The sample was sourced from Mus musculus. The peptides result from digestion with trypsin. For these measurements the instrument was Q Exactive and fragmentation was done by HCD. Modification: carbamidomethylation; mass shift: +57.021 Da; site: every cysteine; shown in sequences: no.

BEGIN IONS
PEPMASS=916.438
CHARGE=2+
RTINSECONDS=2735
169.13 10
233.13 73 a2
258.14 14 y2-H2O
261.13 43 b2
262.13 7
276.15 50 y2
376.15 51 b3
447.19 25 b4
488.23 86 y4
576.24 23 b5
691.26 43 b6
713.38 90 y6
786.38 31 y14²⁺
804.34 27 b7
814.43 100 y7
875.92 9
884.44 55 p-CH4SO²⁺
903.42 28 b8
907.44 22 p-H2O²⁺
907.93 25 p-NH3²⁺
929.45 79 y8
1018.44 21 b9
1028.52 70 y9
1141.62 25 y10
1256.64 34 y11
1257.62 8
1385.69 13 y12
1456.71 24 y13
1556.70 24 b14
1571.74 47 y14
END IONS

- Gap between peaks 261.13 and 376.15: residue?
  Observed difference: 115.02. Matching residue: aspartate (D). Residue mass: 115.03.

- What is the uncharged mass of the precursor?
  Subtract 1.00728 from the m/z and multiply the result by 2: 1830.861 Da.

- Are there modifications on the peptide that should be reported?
  Yes, report oxidation on M1 and deamidation on N9.

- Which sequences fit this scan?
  {"M[Oxidation]LDAEDIVN[Deamidated]TPKPDEK": "99%"}

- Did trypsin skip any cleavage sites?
  No, none.

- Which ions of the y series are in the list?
  y2, y4, y6, y7, y8, y9, y10, y11, y12, y13 and y14.

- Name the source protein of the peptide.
  Alpha-actinin-3 (Actn3, O88990), residues 234 to 249.

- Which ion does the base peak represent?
  Peak at m/z 814.43, assigned y7: the last 7 residues (TPKPDEK), charge 1+.